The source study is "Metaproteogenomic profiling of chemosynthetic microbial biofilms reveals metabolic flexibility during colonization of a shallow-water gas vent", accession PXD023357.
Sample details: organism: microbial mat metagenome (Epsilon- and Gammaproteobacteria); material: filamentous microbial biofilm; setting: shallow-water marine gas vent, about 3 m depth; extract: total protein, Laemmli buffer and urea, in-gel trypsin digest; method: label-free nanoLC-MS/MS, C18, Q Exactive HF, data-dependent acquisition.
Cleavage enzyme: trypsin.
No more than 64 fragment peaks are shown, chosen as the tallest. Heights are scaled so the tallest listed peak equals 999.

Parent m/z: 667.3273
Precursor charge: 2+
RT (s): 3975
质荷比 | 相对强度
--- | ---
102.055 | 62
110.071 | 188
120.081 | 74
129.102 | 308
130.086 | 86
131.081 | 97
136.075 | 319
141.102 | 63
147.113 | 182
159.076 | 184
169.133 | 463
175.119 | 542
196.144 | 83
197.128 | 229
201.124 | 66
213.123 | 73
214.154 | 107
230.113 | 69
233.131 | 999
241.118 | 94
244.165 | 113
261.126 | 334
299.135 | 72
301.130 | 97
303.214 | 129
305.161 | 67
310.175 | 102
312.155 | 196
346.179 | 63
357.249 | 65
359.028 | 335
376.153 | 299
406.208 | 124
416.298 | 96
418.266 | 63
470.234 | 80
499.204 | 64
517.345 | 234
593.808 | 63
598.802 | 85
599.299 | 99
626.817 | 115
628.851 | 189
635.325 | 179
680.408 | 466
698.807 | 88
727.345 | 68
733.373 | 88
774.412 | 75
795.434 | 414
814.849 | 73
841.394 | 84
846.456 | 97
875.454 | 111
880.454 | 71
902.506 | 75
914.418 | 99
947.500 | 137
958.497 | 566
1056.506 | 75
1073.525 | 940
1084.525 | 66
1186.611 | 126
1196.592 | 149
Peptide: M[+15.9949]LDYDYTIKR
Posterior probability: 0.99
Alternative assignments: none
Molecular formula: C59H92N14O19S
Monoisotopic mass: 1332.6384 Da
Error: +1.2 ppm
Explained intensity: 54%
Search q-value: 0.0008
Observed mass: 1332.640 Da
Assignments: 175.119 -> y_1, 303.214 -> y_2, 416.298 -> y_3, 517.345 -> y_4, 680.408 -> y_5, 795.434 -> y_6, 958.497 -> y_7, 1073.525 -> y_8, 1186.611 -> y_9, 593.808 -> y_9^2, 261.126 -> b_2, 376.153 -> b_3, 1056.506 -> y_8-NH3, 197.128 -> b_2-CH4SO, 312.155 -> b_3-CH4SO, 233.131 -> a_2, 635.325 -> precursor-CH4SO^2, 136.075 -> imm Y